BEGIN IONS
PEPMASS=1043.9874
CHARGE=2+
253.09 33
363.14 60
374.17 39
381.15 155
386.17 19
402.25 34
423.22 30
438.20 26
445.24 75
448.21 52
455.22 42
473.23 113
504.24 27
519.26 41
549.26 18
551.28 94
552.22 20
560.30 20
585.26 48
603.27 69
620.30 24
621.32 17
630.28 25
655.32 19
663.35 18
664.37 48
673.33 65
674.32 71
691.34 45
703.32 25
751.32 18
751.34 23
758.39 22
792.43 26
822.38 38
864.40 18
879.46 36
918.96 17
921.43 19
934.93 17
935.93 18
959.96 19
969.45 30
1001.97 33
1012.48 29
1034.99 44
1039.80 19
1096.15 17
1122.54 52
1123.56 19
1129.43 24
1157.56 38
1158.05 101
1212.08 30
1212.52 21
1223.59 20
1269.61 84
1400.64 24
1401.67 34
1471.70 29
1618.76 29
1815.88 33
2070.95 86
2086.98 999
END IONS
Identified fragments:
y4: 402.25
y9^2+: 473.23
b2 +DH: 253.09
b3 +Q: 381.15
b6 +PC[Carbamidomethyl]I: 751.32
b7 +I: 864.40
y11-H2O^2+: 603.27
b3-H2O: 363.14
precursor-H2O^2+: 1034.99
precursor: 2086.98
Peptide call: DHQPC[Carbamidomethyl]IIFMDEIDAIGGR
Est. probability: 0.90
Mods: carbamidomethylation on C5; Calculated mass: 2085.9612 Da; Protein: 26S proteasome regulatory subunit 10B (PSMC6, P62333); Residues: 224-241; Species: Homo sapiens; Precursor neutral mass: 2085.960 Da; Residues the ladder does not order: D1-H2, P4-I6, F8-M9, D10-A14, I15-R18

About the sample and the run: Species of origin: Homo sapiens. Enzyme used for proteolysis: trypsin. Spectra were acquired on timsTOF Pro. Multiply charged fragments may be listed at their singly charged m/z, since the data were charge-deconvoluted.